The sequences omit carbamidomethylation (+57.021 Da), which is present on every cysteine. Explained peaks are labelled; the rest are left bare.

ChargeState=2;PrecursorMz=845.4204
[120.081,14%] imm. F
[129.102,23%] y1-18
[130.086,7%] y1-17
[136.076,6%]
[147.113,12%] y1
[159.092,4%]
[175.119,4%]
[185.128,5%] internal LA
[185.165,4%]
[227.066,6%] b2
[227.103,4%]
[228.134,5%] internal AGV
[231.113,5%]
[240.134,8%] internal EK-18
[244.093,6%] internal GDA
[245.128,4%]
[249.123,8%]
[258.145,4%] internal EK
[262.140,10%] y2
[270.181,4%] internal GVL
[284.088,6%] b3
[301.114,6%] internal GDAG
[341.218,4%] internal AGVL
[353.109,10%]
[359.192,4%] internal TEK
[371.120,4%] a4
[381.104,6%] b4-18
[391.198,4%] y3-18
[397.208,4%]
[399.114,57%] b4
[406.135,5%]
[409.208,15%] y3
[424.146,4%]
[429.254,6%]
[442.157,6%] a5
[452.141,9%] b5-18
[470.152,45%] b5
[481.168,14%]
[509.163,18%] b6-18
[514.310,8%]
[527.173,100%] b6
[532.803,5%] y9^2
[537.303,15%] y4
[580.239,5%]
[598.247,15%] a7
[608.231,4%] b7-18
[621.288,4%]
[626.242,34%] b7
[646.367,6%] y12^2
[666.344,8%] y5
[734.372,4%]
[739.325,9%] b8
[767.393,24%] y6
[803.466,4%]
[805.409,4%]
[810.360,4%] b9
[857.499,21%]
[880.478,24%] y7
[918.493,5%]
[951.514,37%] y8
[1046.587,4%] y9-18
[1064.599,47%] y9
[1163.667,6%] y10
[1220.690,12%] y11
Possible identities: {"[Gln->pyro-Glu]-QDGDAGVLALTEKFDK": "99%"}
Molecular formula: C74H116N18O27
Theoretical neutral mass: 1688.8257 Da
Error: +0.3 ppm
Intensity explained: 82%
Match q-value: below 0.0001
From protein: Histidinol dehydrogenase (hisD, B6EJ88)
Order taken from the database: Q1-D2

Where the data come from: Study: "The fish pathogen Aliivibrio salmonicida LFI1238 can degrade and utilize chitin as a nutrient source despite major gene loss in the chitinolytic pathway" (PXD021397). Material from Aliivibrio salmonicida LFI1238 was analysed. The sample: strain: LFI1238; medium: minimal medium with 1% beta-chitin as sole carbon source; time: mid-exponential phase. Protein digestion was performed with trypsin. Fragment spectra were generated by HCD and measured on Q Exactive.